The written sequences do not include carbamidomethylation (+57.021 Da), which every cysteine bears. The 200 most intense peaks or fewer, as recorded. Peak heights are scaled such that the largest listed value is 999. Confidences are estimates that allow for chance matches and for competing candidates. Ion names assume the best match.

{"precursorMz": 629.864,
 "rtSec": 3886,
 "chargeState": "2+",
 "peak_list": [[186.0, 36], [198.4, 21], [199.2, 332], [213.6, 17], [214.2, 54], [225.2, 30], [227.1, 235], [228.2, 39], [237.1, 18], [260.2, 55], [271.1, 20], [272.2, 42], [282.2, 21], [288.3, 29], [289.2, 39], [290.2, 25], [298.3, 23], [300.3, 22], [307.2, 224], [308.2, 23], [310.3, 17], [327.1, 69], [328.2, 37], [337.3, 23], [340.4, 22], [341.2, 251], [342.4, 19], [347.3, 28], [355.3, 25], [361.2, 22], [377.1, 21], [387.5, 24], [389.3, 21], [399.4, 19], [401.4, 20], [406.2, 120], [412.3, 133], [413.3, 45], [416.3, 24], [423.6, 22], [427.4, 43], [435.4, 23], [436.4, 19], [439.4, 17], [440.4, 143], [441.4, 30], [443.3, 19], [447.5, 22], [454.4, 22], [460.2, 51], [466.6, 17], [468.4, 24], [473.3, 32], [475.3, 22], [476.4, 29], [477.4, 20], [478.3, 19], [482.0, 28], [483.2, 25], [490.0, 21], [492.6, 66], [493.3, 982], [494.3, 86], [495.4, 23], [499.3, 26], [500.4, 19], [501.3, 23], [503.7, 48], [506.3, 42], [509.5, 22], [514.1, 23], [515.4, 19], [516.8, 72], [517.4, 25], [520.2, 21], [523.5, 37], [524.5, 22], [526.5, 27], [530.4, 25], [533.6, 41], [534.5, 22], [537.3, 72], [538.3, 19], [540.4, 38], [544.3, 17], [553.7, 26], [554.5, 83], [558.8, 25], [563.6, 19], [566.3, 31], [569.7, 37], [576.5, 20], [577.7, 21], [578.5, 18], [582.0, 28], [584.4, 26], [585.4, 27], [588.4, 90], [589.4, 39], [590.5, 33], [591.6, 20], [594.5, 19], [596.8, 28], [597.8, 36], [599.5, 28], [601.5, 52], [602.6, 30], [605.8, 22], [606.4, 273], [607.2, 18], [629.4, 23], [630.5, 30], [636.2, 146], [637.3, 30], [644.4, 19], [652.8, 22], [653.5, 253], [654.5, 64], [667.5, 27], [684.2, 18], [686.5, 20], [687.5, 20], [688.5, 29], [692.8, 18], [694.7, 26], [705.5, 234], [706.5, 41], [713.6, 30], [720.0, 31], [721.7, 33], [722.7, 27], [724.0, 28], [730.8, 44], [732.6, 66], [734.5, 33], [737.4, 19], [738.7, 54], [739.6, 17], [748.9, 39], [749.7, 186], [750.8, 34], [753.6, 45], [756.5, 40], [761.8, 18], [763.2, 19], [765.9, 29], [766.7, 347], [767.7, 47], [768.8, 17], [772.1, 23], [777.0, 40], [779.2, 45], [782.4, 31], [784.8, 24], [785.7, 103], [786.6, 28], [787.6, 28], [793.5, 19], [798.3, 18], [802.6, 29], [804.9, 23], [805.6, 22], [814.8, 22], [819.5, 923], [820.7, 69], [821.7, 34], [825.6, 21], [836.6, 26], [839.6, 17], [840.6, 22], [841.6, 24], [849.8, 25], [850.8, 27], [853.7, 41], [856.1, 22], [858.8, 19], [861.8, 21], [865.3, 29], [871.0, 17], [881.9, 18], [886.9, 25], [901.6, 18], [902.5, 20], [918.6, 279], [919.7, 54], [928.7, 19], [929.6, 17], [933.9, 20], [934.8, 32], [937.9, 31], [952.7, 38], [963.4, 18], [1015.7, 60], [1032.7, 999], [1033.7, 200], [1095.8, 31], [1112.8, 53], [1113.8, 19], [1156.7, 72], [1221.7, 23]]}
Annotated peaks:
307.2	y2
406.2	y3
493.3	y4
606.4	y5
705.5	y6
819.5	y7
918.6	y8
1032.7	y9
227.1	b2
341.2	b3
440.4	b4
554.5	b5
653.5	b6
766.7	b7
853.7	b8
952.7	b9
1112.8	b10
289.2	y2-H2O
389.3	y3-NH3
588.4	y5-H2O
687.5	y6-H2O
749.7	b7-NH3
836.6	b8-NH3
199.2	a2
412.3	a4
441.4	b4 13C
494.3	y4 13C
607.2	y5 13C
654.5	b6 13C
706.5	y6 13C
750.8	b7-NH3 13C
767.7	b7 13C
820.7	y7 13C
919.7	y8 13C
1033.7	y9 13C
1113.8	b10 13C
Peptide: LINVNVLSVCK (0.99)
Monoisotopic mass: 1257.7115 Da | Cleavages seen: 9 of 10 | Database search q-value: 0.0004

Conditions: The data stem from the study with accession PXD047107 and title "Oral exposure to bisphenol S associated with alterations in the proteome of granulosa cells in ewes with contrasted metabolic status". Sample from Ovis aries. Sample conditions: strain: Ile-de-France; material: granulosa cells from preovulatory follicles; fraction: gel band 3. Protease: trypsin. Instrument | LTQ Orbitrap Velos. Fragments were measured at unit resolution, so match them within 0.5 m/z.